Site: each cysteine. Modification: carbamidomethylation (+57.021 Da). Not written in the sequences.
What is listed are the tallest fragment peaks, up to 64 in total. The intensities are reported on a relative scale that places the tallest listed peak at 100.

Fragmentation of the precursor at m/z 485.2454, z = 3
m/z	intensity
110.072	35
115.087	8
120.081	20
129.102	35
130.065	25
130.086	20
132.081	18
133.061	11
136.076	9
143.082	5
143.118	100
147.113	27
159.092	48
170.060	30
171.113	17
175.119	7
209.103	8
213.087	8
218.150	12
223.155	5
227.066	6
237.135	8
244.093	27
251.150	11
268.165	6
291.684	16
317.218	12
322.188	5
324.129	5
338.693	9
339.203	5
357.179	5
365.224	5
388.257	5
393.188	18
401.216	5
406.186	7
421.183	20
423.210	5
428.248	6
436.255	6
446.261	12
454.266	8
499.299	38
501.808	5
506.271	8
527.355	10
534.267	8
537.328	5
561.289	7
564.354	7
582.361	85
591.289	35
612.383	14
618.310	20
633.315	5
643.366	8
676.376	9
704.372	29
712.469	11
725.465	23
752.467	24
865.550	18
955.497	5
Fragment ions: {"W immonium": 159.092, "y1-H2O": 129.102, "H immonium": 110.072, "y1": 147.113, "y1-NH3": 130.086, "y6": 618.310, "y4": 446.261, "y3": 317.218, "y5": 561.289, "y4-H2O": 428.248, "b5-NH3": 633.315, "b3": 423.210}
Interpretation: WVHLNWGDEGLK - 0.99
Modified residues: none
Precursor error: -0.4 ppm
Intensity explained: 22%

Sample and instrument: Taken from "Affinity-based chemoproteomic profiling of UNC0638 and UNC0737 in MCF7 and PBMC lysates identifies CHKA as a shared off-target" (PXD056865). Sample species: Homo sapiens. Sample details: strain: MCF7; material: whole cell lysate; extract: affinity pull-down on immobilised UNC0965 (biotinylated UNC0638). The proteins had been digested by trypsin. MS used: Q Exactive. These are deconvoluted peaks, so an ion of higher charge, the precursor included, can appear at its 1+ m/z.